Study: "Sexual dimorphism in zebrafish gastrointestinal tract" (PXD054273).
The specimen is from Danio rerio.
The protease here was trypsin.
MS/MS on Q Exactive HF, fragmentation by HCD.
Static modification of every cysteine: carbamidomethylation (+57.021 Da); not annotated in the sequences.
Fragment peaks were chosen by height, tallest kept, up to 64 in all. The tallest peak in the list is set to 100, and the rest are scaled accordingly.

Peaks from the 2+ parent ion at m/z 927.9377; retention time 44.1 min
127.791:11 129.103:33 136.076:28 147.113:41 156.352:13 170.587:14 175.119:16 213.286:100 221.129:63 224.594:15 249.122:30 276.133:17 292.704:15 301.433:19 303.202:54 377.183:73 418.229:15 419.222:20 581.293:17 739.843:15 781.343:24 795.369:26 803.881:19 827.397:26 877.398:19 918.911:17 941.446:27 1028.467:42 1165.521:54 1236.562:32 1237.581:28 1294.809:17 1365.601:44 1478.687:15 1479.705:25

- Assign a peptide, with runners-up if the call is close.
  TFQIEAHSTCVYDGVK [0.99]

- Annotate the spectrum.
  147.113 = y1 | 303.202 = y3 | 418.229 = y4 | 581.293 = y5 | 941.446 = y8 | 1028.467 = y9 | 1165.521 = y10 | 1236.562 = y11 | 1365.601 = y12 | 1478.687 = y13 | 739.843 = y13²⁺ | 803.881 = y14²⁺ | 877.398 = y15²⁺ | 249.122 = b2 | 377.183 = b3 | 827.397 = b7 | 129.103 = y1-H2O | 795.369 = y14-NH3²⁺ | 221.129 = a2 | 276.133 = FQ internal | 136.076 = immonium Y

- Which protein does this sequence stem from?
  Cubilin (cubn, A0A8M9PME6), residues 2972 to 2987.

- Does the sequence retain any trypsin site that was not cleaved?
  It has none.